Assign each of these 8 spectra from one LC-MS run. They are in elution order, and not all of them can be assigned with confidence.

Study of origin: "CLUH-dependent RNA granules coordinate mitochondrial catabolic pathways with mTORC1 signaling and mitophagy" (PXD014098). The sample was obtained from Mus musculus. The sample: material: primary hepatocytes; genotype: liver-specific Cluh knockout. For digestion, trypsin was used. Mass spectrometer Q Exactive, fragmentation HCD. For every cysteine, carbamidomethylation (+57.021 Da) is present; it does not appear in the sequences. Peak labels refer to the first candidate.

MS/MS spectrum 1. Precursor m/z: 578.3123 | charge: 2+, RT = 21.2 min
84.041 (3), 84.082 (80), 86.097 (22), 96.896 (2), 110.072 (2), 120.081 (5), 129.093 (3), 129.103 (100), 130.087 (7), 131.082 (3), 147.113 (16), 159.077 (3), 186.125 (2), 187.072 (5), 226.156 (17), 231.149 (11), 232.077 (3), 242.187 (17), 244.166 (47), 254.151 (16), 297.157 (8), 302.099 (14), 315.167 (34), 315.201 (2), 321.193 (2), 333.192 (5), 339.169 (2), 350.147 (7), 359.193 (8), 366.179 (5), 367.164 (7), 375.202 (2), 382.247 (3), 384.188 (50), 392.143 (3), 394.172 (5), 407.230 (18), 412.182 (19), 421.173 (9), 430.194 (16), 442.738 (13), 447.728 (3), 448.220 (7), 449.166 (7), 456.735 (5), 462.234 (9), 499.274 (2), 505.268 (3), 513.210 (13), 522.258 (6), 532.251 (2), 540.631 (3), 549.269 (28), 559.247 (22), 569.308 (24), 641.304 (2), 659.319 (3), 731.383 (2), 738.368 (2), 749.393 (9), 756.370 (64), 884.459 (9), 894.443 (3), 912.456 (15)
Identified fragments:
147.113	y1 +K
244.166	y2 +P
407.230	y3 +Y
522.258	y4 +D
659.319	y5 +H
756.370	y6 +P
884.459	y7 +K
442.738	y7++
499.274	y8++ +L
159.077	b2 +GT
749.393	b7
375.202	b7++
912.456	b8 +Y
456.735	b8++
505.268	b9++ +P
129.103	y1-H2O
130.087	y1-NH3
226.156	y2-H2O
641.304	y5-H2O
738.368	y6-H2O
254.151	b3-H2O
382.247	b4-H2O
731.383	b7-H2O
894.443	b8-H2O
447.728	b8-H2O++
448.220	b8-NH3++
131.082	a2
569.308	prec-H2O++
350.147	internal PHD
513.210	internal PHDY
84.082	imm(K-NH3)
86.097	imm(L/I)
110.072	imm(H)
Candidates, best first:
1) GTLKPHDYPK (confidence 0.99)

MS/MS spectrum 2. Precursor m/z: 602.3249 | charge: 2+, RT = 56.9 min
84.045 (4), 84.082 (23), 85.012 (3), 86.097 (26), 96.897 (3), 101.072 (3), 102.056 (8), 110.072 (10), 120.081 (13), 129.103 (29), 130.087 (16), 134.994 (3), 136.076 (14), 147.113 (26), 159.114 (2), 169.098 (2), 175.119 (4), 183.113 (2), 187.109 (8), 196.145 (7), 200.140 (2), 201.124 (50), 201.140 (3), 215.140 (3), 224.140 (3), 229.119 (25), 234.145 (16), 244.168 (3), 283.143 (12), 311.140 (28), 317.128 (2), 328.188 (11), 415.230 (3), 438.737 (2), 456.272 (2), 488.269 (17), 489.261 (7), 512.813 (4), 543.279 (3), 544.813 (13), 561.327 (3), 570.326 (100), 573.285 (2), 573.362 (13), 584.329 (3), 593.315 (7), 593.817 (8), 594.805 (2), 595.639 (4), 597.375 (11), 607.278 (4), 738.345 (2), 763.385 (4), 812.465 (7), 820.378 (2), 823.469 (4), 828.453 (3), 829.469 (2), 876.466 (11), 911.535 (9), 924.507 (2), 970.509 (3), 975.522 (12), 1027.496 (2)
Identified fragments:
147.113	y1 +K
234.145	y2 +S
607.278	y5 +PEM[+15.9949]
763.385	y6 +R
876.466	y7 +L
438.737	y7++
975.522	y8 +V
488.269	y8++
544.813	y9++ +I
229.119	b2 +DI
328.188	b3 +V
597.375	b5 +LR
823.469	b7 +PE
970.509	b8 +M[+15.9949]
129.103	y1-H2O
130.087	y1-NH3
543.279	y5-CH4SO
812.465	y7-CH4SO
911.535	y8-CH4SO
456.272	y8-CH4SO++
512.813	y9-CH4SO++
201.124	a2
570.326	prec-CH4SO++
593.315	prec-H2O++
593.817	prec-NH3++
84.045	imm(E-H2O)
84.082	imm(K-NH3)
86.097	imm(L/I)
102.056	imm(E)
Candidates, best first:
1) DIVLRPEM[+15.9949]SK (confidence 0.99)

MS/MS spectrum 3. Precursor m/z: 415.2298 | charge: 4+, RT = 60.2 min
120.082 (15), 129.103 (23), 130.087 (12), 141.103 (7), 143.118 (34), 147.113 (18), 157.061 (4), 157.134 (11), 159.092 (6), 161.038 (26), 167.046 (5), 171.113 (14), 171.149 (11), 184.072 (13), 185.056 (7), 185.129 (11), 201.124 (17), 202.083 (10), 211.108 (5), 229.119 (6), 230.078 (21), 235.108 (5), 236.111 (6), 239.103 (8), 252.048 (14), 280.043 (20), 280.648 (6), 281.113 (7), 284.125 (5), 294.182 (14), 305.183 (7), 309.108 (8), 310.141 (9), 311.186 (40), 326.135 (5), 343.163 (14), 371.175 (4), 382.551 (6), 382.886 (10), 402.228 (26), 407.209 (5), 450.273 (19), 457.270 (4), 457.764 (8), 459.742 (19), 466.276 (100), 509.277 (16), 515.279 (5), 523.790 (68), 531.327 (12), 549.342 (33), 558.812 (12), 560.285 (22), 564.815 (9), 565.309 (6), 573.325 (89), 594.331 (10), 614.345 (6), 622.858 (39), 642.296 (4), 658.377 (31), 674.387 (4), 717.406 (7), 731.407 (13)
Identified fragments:
147.113	y1 +K
466.276	y8++
311.186	y8+++
523.790	y9++ +D
573.325	y10++ +V
382.551	y10+++
622.858	y11++ +V
658.377	y12++ +A
230.078	b2 +ND
343.163	b3 +L
129.103	y1-H2O
130.087	y1-NH3
457.270	y8-H2O++
457.764	y8-NH3++
515.279	y9-NH3++
564.815	y10-NH3++
614.345	y11-NH3++
326.135	b3-NH3
594.331	b6-H2O
202.083	a2
143.118	internal AV-CO
157.134	internal LA-CO
171.113	internal AV
185.129	internal LA
201.124	internal DL-CO
229.119	internal DL
Candidates, best first:
1) NDLAVVDVRTGTNRK (confidence 0.99)

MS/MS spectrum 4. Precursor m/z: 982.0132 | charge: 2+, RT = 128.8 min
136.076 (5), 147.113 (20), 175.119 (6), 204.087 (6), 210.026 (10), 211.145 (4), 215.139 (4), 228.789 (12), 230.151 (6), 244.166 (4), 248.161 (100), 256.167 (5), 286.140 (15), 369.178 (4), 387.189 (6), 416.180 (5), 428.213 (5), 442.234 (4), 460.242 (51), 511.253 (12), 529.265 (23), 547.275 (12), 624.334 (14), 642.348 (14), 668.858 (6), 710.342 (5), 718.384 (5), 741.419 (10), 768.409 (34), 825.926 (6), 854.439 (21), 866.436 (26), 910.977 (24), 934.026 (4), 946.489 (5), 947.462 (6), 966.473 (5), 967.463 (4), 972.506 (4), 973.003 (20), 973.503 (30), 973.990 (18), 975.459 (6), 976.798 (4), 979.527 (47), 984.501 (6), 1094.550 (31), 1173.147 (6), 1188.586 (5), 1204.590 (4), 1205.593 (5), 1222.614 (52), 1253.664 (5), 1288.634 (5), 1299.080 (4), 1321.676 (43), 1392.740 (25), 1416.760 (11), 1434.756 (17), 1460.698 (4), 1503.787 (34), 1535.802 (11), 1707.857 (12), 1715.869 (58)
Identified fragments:
147.113	y1 +K
248.161	y2 +T
460.242	y4 +PD
547.275	y5 +S
710.342	y6 +Y
866.436	y7 +R
979.527	y8 +I
1094.550	y9 +D
1222.614	y10 +Q
1321.676	y11 +V
1434.756	y12 +L
1535.802	y13 +T
768.409	y13++
825.926	y14++ +D
1707.857	y15 +G
854.439	y15++
910.977	y16++ +I
946.489	y17++ +A
256.167	b3 +AAI
428.213	b5 +GD
529.265	b6 +T
642.348	b7 +L
741.419	b8 +V
984.501	b10 +QD
1416.760	b13 +IRY
1503.787	b14 +S
1715.869	b16 +PD
230.151	y2-H2O
442.234	y4-H2O
1204.590	y10-H2O
1205.593	y10-NH3
511.253	b6-H2O
624.334	b7-H2O
967.463	b10-NH3
973.003	prec-H2O++
973.503	prec-NH3++
215.139	internal TL
286.140	internal IGD
387.189	internal IGDT
136.076	imm(Y)
Candidates, best first:
1) AAIGDTLVQDIRYSPDTK (confidence 0.99)

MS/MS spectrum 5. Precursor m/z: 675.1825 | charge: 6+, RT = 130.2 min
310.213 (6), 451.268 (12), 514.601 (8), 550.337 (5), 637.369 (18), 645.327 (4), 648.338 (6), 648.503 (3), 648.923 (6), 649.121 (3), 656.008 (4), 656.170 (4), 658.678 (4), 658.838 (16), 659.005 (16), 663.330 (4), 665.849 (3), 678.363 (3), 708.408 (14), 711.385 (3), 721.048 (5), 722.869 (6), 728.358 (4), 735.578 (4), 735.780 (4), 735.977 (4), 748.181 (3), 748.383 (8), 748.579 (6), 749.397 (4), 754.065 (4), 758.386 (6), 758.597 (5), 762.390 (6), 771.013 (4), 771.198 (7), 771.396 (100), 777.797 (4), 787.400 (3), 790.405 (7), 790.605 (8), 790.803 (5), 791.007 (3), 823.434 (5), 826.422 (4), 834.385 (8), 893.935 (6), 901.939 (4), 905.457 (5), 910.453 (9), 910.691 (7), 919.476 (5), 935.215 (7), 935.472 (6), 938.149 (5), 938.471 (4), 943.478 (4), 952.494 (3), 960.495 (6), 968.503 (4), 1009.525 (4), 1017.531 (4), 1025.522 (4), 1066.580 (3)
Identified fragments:
451.268	y3 +YLR
550.337	y4 +V
637.369	y5 +S
708.408	y6 +A
823.434	y7 +D
960.495	y8 +H
665.849	y11++ +VRD
722.869	y12++ +N
771.396	y13++ +P
514.601	y13+++
893.935	y15++ +NM
938.149	y24+++
1025.522	y26+++ +YV
310.213	b3 +VPL
1066.580	b19++
711.385	b19+++
754.065	b20+++ +Q
762.390	y13-H2O++
Candidates, best first:
1) VPLVAM[+15.9949]HHAYVVTERIEGIQNMPNVRDHDASVYLR (confidence 0.65)
2) VPLVAMHHAYVVTERIEGIQNM[+15.9949]PNVRDHDASVYLR (confidence 0.25)

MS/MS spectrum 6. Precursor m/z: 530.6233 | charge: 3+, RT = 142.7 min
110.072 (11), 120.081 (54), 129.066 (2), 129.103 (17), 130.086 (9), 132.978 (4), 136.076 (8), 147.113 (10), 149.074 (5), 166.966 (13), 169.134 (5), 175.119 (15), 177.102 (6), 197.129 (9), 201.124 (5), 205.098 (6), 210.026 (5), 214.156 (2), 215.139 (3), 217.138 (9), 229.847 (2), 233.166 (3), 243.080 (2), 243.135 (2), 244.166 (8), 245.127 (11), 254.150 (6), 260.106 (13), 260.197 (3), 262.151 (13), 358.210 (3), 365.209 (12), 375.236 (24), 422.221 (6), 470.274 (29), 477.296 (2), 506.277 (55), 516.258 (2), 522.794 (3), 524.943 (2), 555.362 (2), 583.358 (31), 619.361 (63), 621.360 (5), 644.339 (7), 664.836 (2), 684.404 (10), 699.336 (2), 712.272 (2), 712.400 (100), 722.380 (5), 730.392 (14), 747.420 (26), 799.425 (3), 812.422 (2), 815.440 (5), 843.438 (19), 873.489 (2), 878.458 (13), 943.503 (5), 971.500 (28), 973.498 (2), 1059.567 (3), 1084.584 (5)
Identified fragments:
175.119	y1 +R
262.151	y2 +S
375.236	y3 +L
506.277	y4 +M
619.361	y5 +L
747.420	y6 +Q
878.458	y7 +M
470.274	b4
583.358	b5 +L
712.400	b6 +E
843.438	b7 +M
422.221	b7++
971.500	b8 +Q
1084.584	b9 +L
245.127	y2-NH3
358.210	y3-NH3
730.392	y6-NH3
365.209	y6-H2O++
555.362	a5
684.404	a6
815.440	a7
943.503	a8
524.943	prec-NH3+++
201.124	internal LS
215.139	internal EL-CO
243.135	internal EL
260.106	internal MQ
Candidates, best first:
1) RIAELEMQLMLSR (confidence 0.99)

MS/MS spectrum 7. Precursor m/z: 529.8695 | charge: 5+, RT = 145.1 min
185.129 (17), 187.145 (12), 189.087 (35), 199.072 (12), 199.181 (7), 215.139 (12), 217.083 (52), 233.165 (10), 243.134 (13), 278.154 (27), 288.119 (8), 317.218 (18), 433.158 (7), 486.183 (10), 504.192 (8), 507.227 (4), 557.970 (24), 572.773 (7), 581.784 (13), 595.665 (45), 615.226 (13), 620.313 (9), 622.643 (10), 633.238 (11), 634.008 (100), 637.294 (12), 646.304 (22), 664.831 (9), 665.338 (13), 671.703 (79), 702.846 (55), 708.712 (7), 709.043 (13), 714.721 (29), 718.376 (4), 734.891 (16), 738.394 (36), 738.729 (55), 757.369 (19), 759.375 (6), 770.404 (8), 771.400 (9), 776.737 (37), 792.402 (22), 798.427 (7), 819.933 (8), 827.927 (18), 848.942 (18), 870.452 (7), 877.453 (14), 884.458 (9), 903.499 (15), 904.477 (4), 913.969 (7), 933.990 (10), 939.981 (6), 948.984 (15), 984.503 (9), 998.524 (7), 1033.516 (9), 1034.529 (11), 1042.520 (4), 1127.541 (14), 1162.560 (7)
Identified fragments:
317.218	y3 +AVK
557.970	y15+++
595.665	y16+++ +L
634.008	y17+++ +D
671.703	y18+++ +L
714.721	y19+++ +E
738.394	y20+++ +A
776.737	y21+++ +D
217.083	b2 +TD
433.158	b4 +TD
504.192	b5 +A
633.238	b6 +E
734.891	y13-NH3++
199.072	b2-H2O
486.183	b5-H2O
615.226	b6-H2O
827.927	b15-H2O++
189.087	a2
215.139	internal EL-CO
243.134	internal EL
288.119	internal TDA
738.729	y20+++ 13C
Candidates, best first:
1) TDTDAELDLVSRLSREHGAFDAVK (confidence 0.90)
Further peaks fit a co-eluting peptide: AIIEEYLHLNDMK (3+, m/z 530.27): b2 185.129, y2 278.154, y4 507.227, y5 620.313, y6 757.369, y7 870.452, y8 1033.516, y9 1162.560

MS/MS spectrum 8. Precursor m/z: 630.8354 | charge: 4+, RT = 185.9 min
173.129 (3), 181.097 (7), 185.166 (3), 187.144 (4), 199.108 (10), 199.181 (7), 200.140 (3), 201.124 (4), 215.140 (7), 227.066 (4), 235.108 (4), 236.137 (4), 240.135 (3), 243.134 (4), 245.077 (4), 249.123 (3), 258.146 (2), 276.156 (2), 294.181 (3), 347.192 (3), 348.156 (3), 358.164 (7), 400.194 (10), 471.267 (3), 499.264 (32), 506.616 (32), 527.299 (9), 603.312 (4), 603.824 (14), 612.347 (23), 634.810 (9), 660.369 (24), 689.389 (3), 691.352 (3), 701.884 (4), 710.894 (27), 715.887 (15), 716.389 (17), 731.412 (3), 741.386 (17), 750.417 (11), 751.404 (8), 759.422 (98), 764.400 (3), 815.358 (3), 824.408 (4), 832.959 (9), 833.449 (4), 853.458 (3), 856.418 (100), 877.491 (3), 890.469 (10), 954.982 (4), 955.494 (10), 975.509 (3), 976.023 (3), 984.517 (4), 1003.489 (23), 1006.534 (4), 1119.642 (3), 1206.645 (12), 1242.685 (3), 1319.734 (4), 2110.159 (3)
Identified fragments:
276.156	y2 +EK
347.192	y3 +A
877.491	y7
1006.534	y8 +E
1206.645	y10 +SL
603.824	y10++
1319.734	y11 +I
660.369	y11++
710.894	y12++ +T
759.422	y13++ +P
506.616	y13+++
832.959	y14++ +F
890.469	y15++ +D
954.982	y16++ +E
400.194	b3 +DRQ
499.264	b4 +V
612.347	b5 +L
741.386	b6 +E
856.418	b7 +D
1003.489	b8 +F
258.146	y2-H2O
701.884	y12-H2O++
750.417	y13-H2O++
471.267	a4
173.129	internal IS-CO
181.097	internal PT-H2O
187.144	internal TI-CO
199.108	internal PT
201.124	internal IS
215.140	internal TI
227.066	internal ED-H2O
243.134	internal LE
245.077	internal ED
358.164	internal LED
Candidates, best first:
1) DRQVLEDFPTISLEFRNLAEK (confidence 0.99)